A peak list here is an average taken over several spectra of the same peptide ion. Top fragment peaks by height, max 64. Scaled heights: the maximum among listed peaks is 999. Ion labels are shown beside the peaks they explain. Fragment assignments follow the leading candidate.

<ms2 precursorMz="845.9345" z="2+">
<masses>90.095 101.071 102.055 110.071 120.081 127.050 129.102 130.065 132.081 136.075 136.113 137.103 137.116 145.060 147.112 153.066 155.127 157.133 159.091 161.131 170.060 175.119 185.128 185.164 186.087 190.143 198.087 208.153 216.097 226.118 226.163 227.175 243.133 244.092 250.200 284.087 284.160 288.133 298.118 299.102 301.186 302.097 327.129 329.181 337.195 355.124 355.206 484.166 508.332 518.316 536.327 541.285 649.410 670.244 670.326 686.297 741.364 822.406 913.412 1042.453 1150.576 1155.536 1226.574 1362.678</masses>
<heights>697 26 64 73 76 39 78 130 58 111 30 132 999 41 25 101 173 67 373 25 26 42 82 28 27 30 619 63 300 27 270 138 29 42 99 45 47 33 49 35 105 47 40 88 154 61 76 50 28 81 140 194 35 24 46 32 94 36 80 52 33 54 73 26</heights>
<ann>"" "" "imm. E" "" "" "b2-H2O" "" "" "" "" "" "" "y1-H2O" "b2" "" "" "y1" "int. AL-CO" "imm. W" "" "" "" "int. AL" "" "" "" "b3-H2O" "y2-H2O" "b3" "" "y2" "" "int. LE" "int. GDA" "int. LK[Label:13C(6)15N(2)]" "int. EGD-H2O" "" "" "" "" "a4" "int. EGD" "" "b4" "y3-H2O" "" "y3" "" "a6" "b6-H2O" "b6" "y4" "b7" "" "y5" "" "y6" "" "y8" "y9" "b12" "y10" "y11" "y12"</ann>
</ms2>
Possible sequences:
- GSALK[Label:13C(6)15N(2)]ALEGDAEWEAK[Label:13C(6)15N(2)] - 99%
Modified residues: a heavy SILAC label on K5 and a heavy SILAC label on K16 | Elemental formula: C61[13C]12H115N15[15N]4O26 | Theoretical neutral mass: 1689.8545 Da | Explained intensity: 67% | Residues whose order the peaks leave open: G1-S2, G9-D10

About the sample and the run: The sample was taken from Escherichia coli. These are HCD spectra.